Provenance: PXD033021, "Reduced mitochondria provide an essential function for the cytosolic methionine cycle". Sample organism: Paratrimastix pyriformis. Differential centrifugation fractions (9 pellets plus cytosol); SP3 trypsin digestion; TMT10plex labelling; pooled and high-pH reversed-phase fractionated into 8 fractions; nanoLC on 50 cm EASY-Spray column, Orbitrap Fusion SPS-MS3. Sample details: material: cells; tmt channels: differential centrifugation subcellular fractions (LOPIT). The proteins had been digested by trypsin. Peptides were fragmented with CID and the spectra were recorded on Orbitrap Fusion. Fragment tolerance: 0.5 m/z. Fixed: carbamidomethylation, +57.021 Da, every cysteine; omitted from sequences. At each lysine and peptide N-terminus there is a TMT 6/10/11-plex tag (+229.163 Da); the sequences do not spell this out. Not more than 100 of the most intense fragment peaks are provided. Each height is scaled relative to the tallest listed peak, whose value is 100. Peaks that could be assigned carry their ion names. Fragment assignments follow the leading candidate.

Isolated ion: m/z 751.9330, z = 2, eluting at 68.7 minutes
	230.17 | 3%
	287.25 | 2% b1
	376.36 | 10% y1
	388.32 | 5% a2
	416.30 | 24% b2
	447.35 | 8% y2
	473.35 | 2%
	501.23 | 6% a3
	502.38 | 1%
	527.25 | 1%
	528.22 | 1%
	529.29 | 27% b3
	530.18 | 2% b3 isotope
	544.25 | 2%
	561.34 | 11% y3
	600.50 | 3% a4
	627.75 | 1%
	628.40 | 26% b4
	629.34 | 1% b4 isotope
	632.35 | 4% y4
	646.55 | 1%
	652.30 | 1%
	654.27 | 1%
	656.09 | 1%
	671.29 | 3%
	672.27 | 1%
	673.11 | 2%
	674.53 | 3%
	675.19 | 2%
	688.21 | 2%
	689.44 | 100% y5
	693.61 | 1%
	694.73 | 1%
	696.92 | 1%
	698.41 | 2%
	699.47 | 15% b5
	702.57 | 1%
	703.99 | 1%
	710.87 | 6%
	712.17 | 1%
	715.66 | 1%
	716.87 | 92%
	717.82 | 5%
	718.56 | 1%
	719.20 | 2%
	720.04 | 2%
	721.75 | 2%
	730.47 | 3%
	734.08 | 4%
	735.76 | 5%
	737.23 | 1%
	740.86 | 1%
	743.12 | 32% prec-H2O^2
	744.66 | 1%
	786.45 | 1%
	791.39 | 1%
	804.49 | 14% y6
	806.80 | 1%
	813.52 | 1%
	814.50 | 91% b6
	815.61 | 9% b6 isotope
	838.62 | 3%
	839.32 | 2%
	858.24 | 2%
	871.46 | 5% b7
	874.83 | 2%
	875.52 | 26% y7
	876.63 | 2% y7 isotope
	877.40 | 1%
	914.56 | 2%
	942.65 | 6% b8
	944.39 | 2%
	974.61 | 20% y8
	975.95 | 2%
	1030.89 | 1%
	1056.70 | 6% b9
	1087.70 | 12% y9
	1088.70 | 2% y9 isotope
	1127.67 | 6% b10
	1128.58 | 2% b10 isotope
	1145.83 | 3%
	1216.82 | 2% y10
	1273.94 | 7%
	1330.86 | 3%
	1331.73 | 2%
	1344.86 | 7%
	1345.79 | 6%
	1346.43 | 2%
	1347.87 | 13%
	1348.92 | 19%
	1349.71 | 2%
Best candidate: GEIVADGANAK (confident, 99%)
Mods: only the fixed ones
Molecular formula: C59[13C]8H113N15[15N]2O21
Calculated monoisotopic mass: 1501.8506 Da
Mass error: +0.6 ppm
Organism: Paratrimastix pyriformis
Neutral mass: 1501.851 Da
Residues whose order the peaks leave open: none